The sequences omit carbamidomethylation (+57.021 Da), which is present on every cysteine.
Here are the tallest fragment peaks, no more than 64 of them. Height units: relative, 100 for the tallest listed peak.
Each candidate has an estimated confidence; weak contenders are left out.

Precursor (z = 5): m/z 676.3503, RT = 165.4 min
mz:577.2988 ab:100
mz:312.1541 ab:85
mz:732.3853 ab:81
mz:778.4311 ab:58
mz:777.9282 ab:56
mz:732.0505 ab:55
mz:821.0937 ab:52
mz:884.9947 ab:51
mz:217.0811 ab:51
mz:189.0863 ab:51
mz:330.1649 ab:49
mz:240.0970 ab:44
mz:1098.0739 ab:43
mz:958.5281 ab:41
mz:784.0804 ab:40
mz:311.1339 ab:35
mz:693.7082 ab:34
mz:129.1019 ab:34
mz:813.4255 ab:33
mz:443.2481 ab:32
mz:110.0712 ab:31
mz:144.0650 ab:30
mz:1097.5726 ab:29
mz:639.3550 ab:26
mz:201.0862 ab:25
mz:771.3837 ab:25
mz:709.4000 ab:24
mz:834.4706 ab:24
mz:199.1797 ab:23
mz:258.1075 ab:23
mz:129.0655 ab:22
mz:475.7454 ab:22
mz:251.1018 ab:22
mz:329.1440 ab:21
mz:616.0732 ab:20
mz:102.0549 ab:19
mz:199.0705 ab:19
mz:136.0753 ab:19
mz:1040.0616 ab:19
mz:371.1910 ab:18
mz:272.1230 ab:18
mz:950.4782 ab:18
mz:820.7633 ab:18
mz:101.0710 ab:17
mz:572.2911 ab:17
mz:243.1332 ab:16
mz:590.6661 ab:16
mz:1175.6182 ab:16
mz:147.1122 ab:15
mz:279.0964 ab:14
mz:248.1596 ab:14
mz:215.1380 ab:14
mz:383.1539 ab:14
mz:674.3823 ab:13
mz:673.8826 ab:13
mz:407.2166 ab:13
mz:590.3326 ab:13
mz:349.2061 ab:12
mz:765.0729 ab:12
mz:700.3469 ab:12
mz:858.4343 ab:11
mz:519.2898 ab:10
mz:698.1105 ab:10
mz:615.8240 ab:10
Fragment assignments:
y1	147.11
y2	248.16
y3	349.21
y5	577.30
y7	813.43
y7^2	407.22
y8	950.48
y8^2	475.75
y12^2	673.88
y13^2	709.40
y14^2	777.93
y15^2	834.47
y16^2	884.99
y16^3	590.33
y17^2	958.53
y17^3	639.36
y18^2	1040.06
y18^3	693.71
y19^2	1097.57
y19^3	732.05
y20^3	765.07
y21^2	1175.62
y21^3	784.08
b2	217.08
b3	330.16
b4	443.25
b5	572.29
b6	700.35
b7	771.38
y1-18	129.10
b2-18	199.07
b3-18	312.15
a2	189.09
internal AG	129.07
internal AE	201.09
internal TL	215.14
internal EQ-18	240.10
internal IE	243.13
internal DY-28	251.10
internal EQ	258.11
internal GVD	272.12
internal DY	279.10
internal EQA-18	311.13
internal EQA	329.14
internal IEQ	371.19
imm. Q	101.07
imm. E	102.05
imm. H	110.07
imm. Y	136.08
y16^3 iso1	590.67
y12^2 iso1	674.38
y19^3 iso1	732.39
y14^2 iso1	778.43
y19^2 iso1	1098.07
Peptide call: DTLIEQAEQGVDYFTIHAGLLLHHVPMTTK
Probability: 99%
Alternative assignments: none close
Modified residues: none; Intensity explained: 89%; Bond coverage: 22 of 29

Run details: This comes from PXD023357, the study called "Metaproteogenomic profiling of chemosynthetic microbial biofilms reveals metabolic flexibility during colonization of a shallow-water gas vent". The sample: organism: microbial mat metagenome (Epsilon- and Gammaproteobacteria); material: filamentous microbial biofilm; setting: shallow-water marine gas vent, about 3 m depth; extract: total protein, Laemmli buffer and urea, in-gel trypsin digest; method: label-free nanoLC-MS/MS, C18, Q Exactive HF, data-dependent acquisition. Protease for the digest: trypsin.